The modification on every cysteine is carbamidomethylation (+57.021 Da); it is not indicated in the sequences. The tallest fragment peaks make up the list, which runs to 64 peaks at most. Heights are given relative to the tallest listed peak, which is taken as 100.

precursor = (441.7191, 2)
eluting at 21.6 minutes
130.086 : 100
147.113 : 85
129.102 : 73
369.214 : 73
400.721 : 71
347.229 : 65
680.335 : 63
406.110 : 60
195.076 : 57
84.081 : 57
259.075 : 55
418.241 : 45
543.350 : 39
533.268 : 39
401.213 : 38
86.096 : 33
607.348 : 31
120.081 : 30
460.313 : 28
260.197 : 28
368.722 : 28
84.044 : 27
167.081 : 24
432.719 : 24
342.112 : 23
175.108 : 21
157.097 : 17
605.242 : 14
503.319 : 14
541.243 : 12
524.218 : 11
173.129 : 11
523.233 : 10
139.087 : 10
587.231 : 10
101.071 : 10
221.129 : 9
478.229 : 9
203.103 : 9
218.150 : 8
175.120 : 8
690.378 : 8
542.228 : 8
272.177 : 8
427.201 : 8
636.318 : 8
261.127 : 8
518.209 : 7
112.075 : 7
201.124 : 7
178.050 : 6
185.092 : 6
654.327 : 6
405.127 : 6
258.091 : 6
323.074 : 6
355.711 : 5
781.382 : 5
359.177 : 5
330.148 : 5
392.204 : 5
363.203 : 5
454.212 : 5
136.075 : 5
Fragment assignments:
- immonium F, 120.081
- a2, 175.108
- y1, 175.120
- b2-H2O, 185.092
- b2, 203.103
- y4-NH3, 401.213
- y4, 418.241
- prec-H2O++, 432.719
- y5, 533.268
- y6, 680.335
- y7, 781.382
Assignment: TTFDSVGR, confident
Molecular formula: C37H59N11O14
Calculated monoisotopic mass: 881.4243 Da
Bonds covered: 5 of 7
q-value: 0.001
Protein match: Ras- protein RABA5d (KIW84_035883, A0A9D5B6A8)
Organism: Pisum sativum
Neutral mass: 881.424 Da

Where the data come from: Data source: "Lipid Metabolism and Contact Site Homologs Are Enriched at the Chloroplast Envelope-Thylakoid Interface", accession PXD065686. Organism of origin: Lathyrus oleraceus. Sample details: material: chloroplast membrane fraction; extract: sucrose gradient membrane fraction, in-gel tryptic digest. Protein cleavage by trypsin. Run on Orbitrap Eclipse.